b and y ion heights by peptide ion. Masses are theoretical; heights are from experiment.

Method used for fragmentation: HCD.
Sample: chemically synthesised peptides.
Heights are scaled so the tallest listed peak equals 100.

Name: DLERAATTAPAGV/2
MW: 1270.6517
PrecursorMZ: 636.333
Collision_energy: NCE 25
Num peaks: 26
118.086 1 y1
175.108 8 y2
229.118 1 b2
246.145 2 y3
343.198 100 y4
358.161 1 b3
379.196 1 b7^2+
414.235 11 y5
429.719 1 b8^2+
465.238 7 b9^2+
513.764 7 b10^2+
514.262 4 b4
515.282 2 y6
549.283 4 b11^2+
577.794 5 b12^2+
585.299 1 b5
616.330 2 y7
656.336 5 b6
687.367 1 y8
757.384 4 b7
858.432 7 b8
914.505 1 y10
929.469 66 b9
1043.548 1 y11
1097.559 6 b11
1154.580 3 b12

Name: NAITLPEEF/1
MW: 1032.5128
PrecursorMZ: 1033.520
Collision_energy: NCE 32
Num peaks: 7
166.086 16 y1
186.087 43 b2
299.171 44 b3
400.219 55 b4
513.303 11 b5
521.224 100 y4
634.308 17 y5

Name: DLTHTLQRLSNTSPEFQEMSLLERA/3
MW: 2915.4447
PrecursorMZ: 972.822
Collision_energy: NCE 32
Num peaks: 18
229.118 35 b2
246.156 22 y2
330.166 22 b3
375.199 23 y3
488.283 28 y4
688.399 40 y6
690.865 42 b12^2+
725.356 76 y12^2+
734.381 41 b13^2+
819.439 53 y7
847.429 48 b15^2+
948.482 100 y8
1076.541 44 y9
1118.555 32 y19^2+
1175.097 46 y20^2+
1223.609 37 y10
1225.621 65 y21^2+
1449.704 47 y12

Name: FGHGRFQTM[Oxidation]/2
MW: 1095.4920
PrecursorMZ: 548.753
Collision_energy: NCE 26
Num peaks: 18
166.053 29 y1
205.097 3 b2
267.101 19 y2
342.156 18 b3
399.178 2 b4
415.706 6 b7^2+
446.708 100 y7^2+
466.230 17 b8^2+
475.219 25 y8^2+
542.228 4 y4
555.279 4 b5
698.329 4 y5
702.347 2 b6
755.350 35 y6
830.406 17 b7
892.409 4 y7
931.453 12 b8
949.431 3 y8